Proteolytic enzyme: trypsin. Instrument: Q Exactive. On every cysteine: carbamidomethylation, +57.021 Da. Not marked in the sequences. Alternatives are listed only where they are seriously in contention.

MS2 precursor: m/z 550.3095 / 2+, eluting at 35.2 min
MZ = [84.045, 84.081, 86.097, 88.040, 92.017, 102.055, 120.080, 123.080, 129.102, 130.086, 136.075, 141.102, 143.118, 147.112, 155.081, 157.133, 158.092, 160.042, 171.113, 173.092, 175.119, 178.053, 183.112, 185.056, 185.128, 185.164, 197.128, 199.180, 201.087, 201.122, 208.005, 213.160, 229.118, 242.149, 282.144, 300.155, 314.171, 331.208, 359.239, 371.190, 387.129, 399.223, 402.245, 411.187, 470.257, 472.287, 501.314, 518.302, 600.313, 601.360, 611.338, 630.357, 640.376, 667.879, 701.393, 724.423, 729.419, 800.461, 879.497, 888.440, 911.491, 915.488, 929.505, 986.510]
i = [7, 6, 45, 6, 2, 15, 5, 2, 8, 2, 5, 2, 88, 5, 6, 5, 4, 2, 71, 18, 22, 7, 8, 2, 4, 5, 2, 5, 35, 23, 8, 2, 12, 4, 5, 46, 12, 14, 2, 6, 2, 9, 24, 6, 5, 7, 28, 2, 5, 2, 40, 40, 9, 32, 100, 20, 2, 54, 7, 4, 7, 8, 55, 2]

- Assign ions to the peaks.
  y1 at 175.119, y3 at 331.208, y4 at 402.245, y5 at 501.314, y6 at 630.357, y7 at 701.393, y8 at 800.461, y9 at 929.505, b2 at 171.113, b3 at 300.155, b4 at 399.223, b5 at 470.257, y1-17 at 158.092, y9-18 at 911.491, b3-18 at 282.144, a2 at 143.118, int. AE-28 at 173.092, int. AE at 201.087, int. VE-28 at 201.122, int. VE at 229.118, int. AEVA at 371.190, imm(E-18) at 84.045, imm(E) at 102.055

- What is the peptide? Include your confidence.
  AVEVAEVAGVR
Est. probability: 0.99
Runners-up: n/a

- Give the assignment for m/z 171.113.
  The signal at m/z 171.113 is annotated b2: the first 2 residues (AV), charge 1+.

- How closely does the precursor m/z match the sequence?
  Error in ppm: +1.0 (calculated m/z 550.3089).

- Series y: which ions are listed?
  y1, y3, y4, y5, y6, y7, y8 and y9.